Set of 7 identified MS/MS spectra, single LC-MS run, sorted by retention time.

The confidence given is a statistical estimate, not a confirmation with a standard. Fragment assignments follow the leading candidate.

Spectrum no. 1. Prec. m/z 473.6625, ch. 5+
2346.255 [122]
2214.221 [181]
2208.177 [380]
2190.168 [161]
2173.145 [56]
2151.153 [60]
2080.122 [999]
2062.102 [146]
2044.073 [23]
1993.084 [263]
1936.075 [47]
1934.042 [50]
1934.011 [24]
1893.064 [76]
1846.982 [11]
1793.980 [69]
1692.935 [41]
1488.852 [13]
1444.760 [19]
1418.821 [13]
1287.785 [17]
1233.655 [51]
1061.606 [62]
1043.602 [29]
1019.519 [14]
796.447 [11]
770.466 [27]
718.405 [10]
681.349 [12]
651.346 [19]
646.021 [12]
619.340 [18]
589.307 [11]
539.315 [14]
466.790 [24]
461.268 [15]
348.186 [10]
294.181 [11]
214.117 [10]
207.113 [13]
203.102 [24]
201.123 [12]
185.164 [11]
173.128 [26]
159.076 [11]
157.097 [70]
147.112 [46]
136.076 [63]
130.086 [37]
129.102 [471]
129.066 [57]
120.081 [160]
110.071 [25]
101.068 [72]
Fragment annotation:
ion	m/z
y19	2080.122
a2	129.102
y21	2208.177
y18	1993.084
y21-H2O	2190.168
imm. F	120.081
y19-H2O	2062.102
b2	157.097
y9	1061.606
y20	2151.153
internal-GA	129.066
y11	1233.655
y17	1936.075
y1	147.112
y1-NH3	130.086
y9-H2O	1043.602
y8^2	466.790
y17^3	646.021
internal-AS	159.076
y2	294.181
b3	214.117
y3-NH3	348.186
Best hit: GVGASGSFRLAKGDEPKRSVAFK
ID confidence: 90%
Bond coverage: 10 of 22

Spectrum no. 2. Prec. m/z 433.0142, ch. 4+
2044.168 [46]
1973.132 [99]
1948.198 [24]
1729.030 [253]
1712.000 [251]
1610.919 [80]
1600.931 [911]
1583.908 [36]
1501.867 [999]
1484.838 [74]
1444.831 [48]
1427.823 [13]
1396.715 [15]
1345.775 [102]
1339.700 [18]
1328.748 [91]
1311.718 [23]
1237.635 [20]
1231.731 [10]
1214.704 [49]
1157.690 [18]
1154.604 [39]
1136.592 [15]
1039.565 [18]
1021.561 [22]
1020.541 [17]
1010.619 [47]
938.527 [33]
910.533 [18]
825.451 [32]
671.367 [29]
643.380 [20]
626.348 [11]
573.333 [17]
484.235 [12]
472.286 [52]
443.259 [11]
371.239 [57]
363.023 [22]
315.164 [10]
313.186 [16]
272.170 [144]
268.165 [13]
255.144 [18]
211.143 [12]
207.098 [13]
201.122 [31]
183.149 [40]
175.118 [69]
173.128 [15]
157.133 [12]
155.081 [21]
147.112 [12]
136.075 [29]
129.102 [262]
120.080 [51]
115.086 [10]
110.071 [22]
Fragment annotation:
ion	m/z
y14	1501.867
y15	1600.931
p	1729.030
y12	1345.775
y12-NH3	1328.748
y14-NH3	1484.838
y1	175.118
imm. F	120.080
y11-NH3	1214.704
y13	1444.831
y9-NH3	1010.619
y15-NH3	1583.908
internal-VT	201.122
y10-NH3	1157.690
internal-VT-CO	173.128
y13-NH3	1427.823
b3-NH3	268.165
b2-NH3	211.143
y11	1231.731
Best hit: KVGVNGFGRIGRLVTR
ID confidence: 90%
Bond coverage: 6 of 15

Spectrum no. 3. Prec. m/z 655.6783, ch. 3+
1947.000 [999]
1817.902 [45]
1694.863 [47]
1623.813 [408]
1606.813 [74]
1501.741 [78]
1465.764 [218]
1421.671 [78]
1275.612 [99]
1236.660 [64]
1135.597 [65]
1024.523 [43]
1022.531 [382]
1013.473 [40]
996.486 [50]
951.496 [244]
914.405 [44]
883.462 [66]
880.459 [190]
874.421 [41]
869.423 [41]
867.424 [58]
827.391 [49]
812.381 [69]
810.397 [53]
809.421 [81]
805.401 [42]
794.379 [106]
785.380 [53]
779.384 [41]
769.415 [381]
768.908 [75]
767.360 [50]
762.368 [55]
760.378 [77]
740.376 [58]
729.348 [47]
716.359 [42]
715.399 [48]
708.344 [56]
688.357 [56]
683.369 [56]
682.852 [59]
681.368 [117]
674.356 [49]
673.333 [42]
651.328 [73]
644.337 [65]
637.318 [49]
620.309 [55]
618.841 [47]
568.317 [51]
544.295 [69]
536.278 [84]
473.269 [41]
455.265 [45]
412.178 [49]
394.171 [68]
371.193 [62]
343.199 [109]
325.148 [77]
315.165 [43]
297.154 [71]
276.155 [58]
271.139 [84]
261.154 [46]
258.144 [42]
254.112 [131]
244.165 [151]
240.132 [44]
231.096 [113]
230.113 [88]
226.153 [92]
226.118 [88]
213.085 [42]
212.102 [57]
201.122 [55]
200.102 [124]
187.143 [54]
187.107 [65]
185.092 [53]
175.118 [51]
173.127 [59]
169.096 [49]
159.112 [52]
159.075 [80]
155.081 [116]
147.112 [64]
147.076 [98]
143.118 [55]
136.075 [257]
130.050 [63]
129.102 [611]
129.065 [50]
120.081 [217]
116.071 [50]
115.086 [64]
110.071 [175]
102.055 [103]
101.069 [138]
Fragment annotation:
ion	m/z
y1-H2O	129.102
y11	1022.531
y10	951.496
y15	1465.764
y9	880.459
imm. H	110.071
y2	244.165
a1	101.069
b3-NH3	254.112
b2	200.102
y7	681.368
internal-QTI	343.199
y2-H2O	226.153
internal-AAS	230.113
b3	271.139
y8	809.421
b4-NH3	325.148
y16^2	768.908
y17-NH3	1606.813
b9-H2O	812.381
y19^2	883.462
y1	147.112
y13	1236.660
internal-AAS-H2O	212.102
y12^2	568.317
y14-NH3^2	674.356
b5-NH3	412.178
y13^2	618.841
y18	1694.863
b8	729.348
y5-H2O	455.265
y5	473.269
Best hit: QAAASATQTIAAAQHAASAPK
ID confidence: 99%
Bond coverage: 14 of 20; Species: Mus musculus

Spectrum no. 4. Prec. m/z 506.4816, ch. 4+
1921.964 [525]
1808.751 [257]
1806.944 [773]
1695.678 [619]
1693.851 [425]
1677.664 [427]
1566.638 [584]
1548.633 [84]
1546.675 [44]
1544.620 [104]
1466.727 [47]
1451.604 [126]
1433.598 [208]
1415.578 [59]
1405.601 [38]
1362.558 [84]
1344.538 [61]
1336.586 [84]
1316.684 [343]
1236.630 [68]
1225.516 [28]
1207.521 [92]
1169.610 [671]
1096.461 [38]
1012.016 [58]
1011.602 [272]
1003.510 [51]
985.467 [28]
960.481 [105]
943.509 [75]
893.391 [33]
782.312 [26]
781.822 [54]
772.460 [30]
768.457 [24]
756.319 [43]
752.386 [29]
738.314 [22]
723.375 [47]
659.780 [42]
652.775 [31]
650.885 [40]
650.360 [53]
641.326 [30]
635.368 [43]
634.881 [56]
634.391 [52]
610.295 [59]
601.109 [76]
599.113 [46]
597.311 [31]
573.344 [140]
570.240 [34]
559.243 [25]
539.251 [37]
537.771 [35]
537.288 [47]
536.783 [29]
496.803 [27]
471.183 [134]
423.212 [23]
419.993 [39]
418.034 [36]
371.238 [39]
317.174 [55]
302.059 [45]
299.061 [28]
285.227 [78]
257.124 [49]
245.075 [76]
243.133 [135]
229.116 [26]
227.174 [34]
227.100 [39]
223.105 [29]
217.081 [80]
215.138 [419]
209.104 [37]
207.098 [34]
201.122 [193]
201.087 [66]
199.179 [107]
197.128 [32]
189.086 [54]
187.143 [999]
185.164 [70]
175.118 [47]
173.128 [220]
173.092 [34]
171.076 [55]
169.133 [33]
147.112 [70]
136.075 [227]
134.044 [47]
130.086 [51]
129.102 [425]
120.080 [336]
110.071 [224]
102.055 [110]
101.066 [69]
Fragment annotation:
ion	m/z
a2	187.143
y14	1695.678
y13	1566.638
y14-H2O	1677.664
b2	215.138
y15	1808.751
imm. H	110.071
y12-H2O	1433.598
y4	471.183
y12	1451.604
imm. E	102.055
y11	1336.586
y13-H2O	1548.633
y2-H2O	245.075
y1	134.044
y6	756.319
y7	893.391
b2-H2O	197.128
internal-HWV	423.212
y6-H2O	738.314
Best hit: TLIEDDEGKEHWVHAED
ID confidence: 99%
Bond coverage: 9 of 16; Species: Mus musculus
Further peaks fit a co-eluting peptide: TDIARTEYLSNADERLR, 4+, precursor 506.51. Ions: y1 175.118, b2 217.081, y4 573.344, y8 960.481, y10 1236.630, y14 1693.851, y15 1806.944, y16 1921.964

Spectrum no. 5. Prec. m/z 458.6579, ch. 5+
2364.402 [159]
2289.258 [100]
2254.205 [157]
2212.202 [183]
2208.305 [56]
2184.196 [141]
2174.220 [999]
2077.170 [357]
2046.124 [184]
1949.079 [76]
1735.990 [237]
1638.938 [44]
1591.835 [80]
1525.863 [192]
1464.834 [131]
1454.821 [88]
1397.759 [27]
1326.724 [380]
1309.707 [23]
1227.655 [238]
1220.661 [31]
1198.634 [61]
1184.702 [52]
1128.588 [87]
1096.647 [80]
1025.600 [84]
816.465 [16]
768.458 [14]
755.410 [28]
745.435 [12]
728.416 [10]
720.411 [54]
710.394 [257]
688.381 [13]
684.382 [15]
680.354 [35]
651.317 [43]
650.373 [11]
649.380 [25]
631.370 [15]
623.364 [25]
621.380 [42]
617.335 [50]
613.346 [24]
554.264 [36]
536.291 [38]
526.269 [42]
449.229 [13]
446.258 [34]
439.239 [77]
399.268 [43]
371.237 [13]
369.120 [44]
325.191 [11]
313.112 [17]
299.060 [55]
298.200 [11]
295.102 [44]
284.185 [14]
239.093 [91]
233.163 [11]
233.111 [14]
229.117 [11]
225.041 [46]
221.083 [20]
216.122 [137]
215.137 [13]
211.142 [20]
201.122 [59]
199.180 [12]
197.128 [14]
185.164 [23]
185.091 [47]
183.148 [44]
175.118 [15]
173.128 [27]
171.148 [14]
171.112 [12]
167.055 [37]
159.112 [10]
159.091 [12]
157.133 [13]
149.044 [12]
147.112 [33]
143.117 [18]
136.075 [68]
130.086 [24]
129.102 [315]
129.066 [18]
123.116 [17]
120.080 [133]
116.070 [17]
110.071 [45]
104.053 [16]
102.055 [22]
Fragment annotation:
ion	m/z
y19	2174.220
y10	1326.724
y18	2077.170
y1-H2O	129.102
y5	710.394
y9	1227.655
y14	1735.990
y12	1525.863
imm. F	120.080
b14	1464.834
p	2289.258
y11	1454.821
y8	1128.588
internal-PGRGA	439.239
imm. Y	136.075
a2	185.091
y13	1638.938
internal-PL-CO	183.148
b7	651.317
a6	526.269
internal-PGRGAP	536.291
b6	554.264
y1	147.112
y4	613.346
y1-NH3	130.086
y10-NH3	1309.707
internal-PL	211.142
internal-GA	129.066
b5-H2O^2	233.111
Best hit: DPGRGAPLAKVVFRDPYRFK
ID confidence: 99%
Bond coverage: 13 of 19

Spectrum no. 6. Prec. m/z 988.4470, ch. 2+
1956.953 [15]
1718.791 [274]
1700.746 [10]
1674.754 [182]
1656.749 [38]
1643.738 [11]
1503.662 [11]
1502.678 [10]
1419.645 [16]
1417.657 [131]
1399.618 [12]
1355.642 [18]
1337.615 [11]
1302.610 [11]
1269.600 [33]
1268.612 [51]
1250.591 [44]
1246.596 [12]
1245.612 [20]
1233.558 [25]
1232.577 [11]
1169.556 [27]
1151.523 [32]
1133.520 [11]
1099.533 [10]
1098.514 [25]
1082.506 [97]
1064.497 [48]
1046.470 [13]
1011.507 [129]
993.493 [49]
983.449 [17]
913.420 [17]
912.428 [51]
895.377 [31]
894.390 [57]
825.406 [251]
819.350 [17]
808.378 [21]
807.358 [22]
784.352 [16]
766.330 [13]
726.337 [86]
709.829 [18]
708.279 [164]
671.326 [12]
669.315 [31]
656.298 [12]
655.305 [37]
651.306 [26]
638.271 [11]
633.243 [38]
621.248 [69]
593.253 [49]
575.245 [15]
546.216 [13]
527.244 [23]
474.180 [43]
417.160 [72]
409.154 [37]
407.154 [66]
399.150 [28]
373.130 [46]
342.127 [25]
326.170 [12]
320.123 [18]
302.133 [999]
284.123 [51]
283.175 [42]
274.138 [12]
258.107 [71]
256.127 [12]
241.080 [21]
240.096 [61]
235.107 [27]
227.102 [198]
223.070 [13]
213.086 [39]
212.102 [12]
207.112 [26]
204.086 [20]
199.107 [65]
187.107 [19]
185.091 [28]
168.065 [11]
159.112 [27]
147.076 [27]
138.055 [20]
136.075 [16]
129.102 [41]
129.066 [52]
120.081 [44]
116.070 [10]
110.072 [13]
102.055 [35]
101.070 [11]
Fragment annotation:
ion	m/z
y3	302.133
y17	1718.791
internal-PE	227.102
b16	1674.754
y7	708.279
b10	1082.506
y4	417.160
b2	258.107
y6	621.248
internal-SFGD	407.154
internal-PE-CO	199.107
b2-H2O	240.096
y9	894.390
b12	1268.612
y3-H2O	284.123
y11	1064.497
imm. F	120.081
b12-H2O	1250.591
y5	474.180
internal-PGK	283.175
internal-DP	213.086
b16-H2O	1656.749
internal-PGKEDQ	655.305
a1	102.055
b11-H2O	1151.523
b8-NH3	895.377
b6	669.315
internal-DP-CO	185.091
y4-H2O	399.150
internal-SF	235.107
internal-VS-CO	159.112
b11	1169.556
b6-H2O	651.306
internal-SF-CO	207.112
internal-DPE	342.127
internal-PGKED	527.244
y8	807.358
b2-NH3	241.080
internal-VS	187.107
internal-FGD	320.123
b13	1355.642
b9	983.449
b7	784.352
b7-H2O	766.330
y11-H2O	1046.470
internal-SVS	274.138
internal-SVS-H2O	256.127
imm. Q	101.070
b13-H2O	1337.615
y17-H2O	1700.746
Best hit: EQPGKEDQAVSVSFGDPEG
ID confidence: 99%
Bond coverage: 12 of 18

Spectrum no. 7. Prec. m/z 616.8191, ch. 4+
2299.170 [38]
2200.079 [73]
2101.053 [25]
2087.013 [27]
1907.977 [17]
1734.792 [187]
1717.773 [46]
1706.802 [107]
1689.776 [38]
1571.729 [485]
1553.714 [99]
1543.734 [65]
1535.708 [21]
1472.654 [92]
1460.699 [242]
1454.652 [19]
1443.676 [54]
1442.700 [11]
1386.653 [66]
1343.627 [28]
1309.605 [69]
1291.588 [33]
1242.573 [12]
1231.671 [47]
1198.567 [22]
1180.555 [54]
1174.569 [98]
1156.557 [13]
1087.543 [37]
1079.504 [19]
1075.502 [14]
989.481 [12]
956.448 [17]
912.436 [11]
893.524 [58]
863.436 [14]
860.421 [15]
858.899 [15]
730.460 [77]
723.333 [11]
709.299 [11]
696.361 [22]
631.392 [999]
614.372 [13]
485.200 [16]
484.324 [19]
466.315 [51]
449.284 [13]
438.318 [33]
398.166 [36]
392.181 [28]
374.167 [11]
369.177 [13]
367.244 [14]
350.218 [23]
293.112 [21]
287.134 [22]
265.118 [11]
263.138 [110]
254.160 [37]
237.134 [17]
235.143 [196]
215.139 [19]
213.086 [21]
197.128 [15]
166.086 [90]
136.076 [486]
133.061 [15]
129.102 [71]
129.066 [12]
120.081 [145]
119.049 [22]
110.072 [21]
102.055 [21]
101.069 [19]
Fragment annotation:
ion	m/z
y5	631.392
imm. Y	136.076
b14	1571.729
a2	235.143
b15	1734.792
imm. F	120.081
b2	263.138
a15	1706.802
b14-H2O	1553.714
b10	1174.569
y1	166.086
y6	730.460
b12	1386.653
a14	1543.734
y7	893.524
b13	1443.676
internal-VPRI	466.315
b15-NH3	1717.773
b20	2299.170
b9	1087.543
internal-PR	254.160
internal-PDGQ	398.166
b3	392.181
b18	2087.013
internal-PD	213.086
imm. E	102.055
imm. H	110.072
internal-YE	293.112
b8-H2O	956.448
internal-VP	197.128
b15-H2O^2	858.899
internal-PRI	367.244
b10-H2O	1156.557
b6	709.299
b3-H2O	374.167
internal-YE-CO	265.118
Best hit: VYETTDKHLSPDGQYVPRIVF
ID confidence: 99%
Bond coverage: 12 of 20; Species: Mus musculus

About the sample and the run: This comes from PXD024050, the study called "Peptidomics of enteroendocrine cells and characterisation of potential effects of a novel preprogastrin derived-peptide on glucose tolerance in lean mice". The origin of the sample is Mus musculus. The peptides under study were measured in the absence of a protease digestion step. The mass spectrometer used for acquisition was Q Exactive.